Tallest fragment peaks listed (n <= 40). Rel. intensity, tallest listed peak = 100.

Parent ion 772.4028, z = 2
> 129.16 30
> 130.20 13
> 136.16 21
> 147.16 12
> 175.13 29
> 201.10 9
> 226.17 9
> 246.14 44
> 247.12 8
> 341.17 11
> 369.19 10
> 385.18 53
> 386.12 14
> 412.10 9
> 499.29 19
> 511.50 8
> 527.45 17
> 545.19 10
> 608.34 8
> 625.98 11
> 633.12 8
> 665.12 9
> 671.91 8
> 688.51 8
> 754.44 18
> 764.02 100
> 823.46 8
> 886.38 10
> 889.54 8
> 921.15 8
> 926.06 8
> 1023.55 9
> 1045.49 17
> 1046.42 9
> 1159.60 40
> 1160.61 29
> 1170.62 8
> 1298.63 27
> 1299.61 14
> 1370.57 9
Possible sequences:
  RLDNPQVQAFEAR, 99%
Modified residues: none
Chemical formula: C66H106N22O21
Theoretical neutral mass: 1542.7903 Da
Error: +0.5 ppm
Bond coverage: 5 of 12
Measured neutral mass: 1542.791 Da
Order not fixed by the main ion series: R1-D3, P5-V7, Q8-E11
Ions assigned: 129.16: a1 | 175.13: y1 | 246.14: y2 | 385.18: b3 | 386.12: b3 isotope | 499.29: b4 | 823.46: b7 | 1045.49: y9 | 1046.42: y9 isotope | 1159.60: y10 | 1160.61: y10 isotope | 1298.63: b11 | 1299.61: b11 isotope | 1370.57: y12-NH3

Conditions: Organism(s): Xenopus laevis. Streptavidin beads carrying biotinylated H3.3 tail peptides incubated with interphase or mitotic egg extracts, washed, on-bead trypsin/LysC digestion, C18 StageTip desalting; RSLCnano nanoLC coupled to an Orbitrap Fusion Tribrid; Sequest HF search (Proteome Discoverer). Sample conditions: material: egg extract; extract: biotinylated H3.3 N-terminal tail peptide pull-down, streptavidin beads. Proteins were subjected to digestion with trypsin. Which fragmentation method? HCD. Fragment tolerance: 0.5 m/z.